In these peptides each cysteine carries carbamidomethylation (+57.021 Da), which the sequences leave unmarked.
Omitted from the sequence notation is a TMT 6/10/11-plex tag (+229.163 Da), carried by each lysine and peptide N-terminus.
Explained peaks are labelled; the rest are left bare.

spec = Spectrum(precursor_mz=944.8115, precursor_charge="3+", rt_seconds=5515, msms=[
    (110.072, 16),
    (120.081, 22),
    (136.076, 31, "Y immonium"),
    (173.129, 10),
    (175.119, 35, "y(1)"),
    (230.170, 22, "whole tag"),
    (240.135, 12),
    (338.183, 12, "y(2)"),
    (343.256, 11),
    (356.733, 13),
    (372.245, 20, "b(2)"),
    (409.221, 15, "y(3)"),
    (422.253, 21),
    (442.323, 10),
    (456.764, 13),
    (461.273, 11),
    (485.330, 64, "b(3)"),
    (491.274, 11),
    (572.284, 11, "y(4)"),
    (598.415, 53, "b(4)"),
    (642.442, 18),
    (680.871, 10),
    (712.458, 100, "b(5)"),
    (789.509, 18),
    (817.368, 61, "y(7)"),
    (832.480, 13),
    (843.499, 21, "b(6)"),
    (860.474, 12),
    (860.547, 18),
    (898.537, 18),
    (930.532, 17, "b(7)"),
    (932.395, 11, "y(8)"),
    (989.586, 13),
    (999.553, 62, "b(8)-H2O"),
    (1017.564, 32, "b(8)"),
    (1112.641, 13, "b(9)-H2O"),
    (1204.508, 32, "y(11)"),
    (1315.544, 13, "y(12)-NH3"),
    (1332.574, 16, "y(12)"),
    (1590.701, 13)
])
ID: AAIINMSSILGSIQGNTDGGMYAYR [99%]
Bonds covered: 15 of 24
Protein match: LD36273p (sni, Q9W3H4)
Protein's organism: Drosophila melanogaster
Residues whose order the peaks leave open: A1-A2, I9-I13, G15-T17, G19-M21

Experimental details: organism=Drosophila melanogaster. The enzyme used for digestion was trypsin. Fragmentation mode: HCD.